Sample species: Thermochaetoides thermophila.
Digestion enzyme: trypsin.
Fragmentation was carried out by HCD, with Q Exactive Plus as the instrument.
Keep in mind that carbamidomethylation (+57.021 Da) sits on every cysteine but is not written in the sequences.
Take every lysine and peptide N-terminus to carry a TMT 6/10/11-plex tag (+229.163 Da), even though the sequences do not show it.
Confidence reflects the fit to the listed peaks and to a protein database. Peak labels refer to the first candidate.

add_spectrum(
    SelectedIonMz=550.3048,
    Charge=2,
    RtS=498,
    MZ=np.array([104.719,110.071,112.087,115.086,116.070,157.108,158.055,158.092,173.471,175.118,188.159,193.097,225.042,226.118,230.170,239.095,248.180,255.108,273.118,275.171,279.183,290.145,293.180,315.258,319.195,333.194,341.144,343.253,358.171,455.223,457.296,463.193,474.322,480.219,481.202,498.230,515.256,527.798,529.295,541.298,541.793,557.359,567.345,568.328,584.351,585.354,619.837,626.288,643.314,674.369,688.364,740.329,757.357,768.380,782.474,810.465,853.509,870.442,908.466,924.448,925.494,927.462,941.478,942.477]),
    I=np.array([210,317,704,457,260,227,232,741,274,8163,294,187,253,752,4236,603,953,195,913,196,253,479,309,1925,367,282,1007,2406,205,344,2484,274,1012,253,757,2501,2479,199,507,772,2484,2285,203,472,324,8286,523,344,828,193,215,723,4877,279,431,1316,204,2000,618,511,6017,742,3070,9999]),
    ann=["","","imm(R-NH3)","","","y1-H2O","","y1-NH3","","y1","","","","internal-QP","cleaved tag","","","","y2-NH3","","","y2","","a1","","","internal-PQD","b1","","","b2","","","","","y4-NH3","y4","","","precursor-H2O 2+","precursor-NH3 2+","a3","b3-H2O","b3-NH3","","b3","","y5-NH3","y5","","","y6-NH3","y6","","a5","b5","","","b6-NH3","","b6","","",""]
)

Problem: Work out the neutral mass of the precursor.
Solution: In daltons, 1098.595, from (m/z − 1.00728) × 2.

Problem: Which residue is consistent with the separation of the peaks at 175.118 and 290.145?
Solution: The separation is 115.027, consistent with aspartate (D) at residue mass 115.027.

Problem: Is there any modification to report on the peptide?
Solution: No modifications to list.

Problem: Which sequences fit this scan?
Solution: INQPQDR
Certainty: 0.99